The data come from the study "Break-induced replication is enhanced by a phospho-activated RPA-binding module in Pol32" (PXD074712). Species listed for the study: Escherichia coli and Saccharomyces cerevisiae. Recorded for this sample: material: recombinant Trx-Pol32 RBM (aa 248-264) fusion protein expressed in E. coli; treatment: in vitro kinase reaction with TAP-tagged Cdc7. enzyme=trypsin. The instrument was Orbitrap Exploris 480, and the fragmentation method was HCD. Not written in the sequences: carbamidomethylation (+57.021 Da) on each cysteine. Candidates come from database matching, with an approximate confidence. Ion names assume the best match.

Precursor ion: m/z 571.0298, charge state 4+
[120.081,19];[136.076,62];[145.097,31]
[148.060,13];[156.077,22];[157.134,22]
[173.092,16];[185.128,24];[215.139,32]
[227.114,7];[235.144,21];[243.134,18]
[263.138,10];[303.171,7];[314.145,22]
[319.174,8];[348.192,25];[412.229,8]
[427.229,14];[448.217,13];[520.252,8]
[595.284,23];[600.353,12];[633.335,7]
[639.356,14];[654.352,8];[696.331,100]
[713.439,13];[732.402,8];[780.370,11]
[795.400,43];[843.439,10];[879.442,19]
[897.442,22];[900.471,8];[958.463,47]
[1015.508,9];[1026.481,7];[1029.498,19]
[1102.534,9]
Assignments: imm(F) = 120.081; a2 = 145.097; b2 = 173.092; y3 = 412.229; y6 = 639.356; y8 = 843.439; y9 = 900.471; y10 = 1015.508; y11 = 1102.534
Possible sequences:
  TAQPGDHILVM[Oxidation]SN[Deamidated]GGFGGIHQK - 80%
  TAQP[Oxidation]GDHILVMSN[Deamidated]GGFGGIHQK - 5%
Protein: UDP-N-acetylmuramate--L-alanyl-gamma-D-glutamyl-meso-2,6-diaminoheptandioate ligase (mpl, P37773)
Protein positions: 423-444
Organism: Escherichia coli
Observed mass: 2280.090 Da